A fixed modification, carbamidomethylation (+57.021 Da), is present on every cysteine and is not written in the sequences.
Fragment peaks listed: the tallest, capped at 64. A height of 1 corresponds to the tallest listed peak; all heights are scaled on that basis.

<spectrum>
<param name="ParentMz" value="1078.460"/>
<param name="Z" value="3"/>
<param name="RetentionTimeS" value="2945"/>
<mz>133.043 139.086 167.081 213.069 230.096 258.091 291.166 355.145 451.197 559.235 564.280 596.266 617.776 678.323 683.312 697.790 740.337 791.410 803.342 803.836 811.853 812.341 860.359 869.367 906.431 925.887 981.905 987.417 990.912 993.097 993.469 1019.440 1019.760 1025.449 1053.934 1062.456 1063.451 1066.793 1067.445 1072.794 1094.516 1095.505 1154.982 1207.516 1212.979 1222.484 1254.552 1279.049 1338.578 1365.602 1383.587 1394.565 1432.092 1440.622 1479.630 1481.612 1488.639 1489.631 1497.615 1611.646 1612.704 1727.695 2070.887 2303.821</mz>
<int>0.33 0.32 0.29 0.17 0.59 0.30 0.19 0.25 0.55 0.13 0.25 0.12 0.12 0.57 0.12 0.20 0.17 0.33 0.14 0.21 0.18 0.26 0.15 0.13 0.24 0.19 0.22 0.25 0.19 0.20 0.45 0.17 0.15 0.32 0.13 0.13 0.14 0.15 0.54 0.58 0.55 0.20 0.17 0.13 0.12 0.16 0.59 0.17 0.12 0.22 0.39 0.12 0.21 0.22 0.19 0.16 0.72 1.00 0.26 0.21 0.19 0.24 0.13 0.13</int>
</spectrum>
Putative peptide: CPPGFTQHHTACIDNNECTSDINLCGSK (0.99)
Modifications: only the fixed ones; Formula: C130H201N41O48S4; Matched intensity: 58%; Bond coverage: 19 of 27; Protein's organism: Mus musculus; Residues whose order the peaks leave open: C1-P2, G4-F5, T6-H8, T10-A11, I13-D14, G26-K28
Annotation:
ion	m/z
b13-H2O	1489.631
y26^2	1488.639
y11	1254.552
a2	230.096
y6	678.323
y4	451.197
y10	1094.516
y9	993.469
y12	1383.587
y7	791.410
a1	133.043
b2	258.091
y13	1497.615
b3	355.145
y5	564.280
y8	906.431
b17-NH3^2	981.905
b12^2	697.790
y3	291.166
y13-H2O	1479.630
b16^2	925.887
b14^2	811.853
y20^2	1154.982
b15-NH3^2	860.359
b9 13C	1063.451
b5	559.235
b9	1062.456
b11^2	617.776
b21-H2O^2	1212.979
b12	1394.565

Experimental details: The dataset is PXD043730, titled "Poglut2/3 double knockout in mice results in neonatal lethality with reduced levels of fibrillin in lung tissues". The sample was prepared from Mus musculus. The proteins were cleaved with trypsin. MS/MS on Q Exactive, fragmentation by HCD.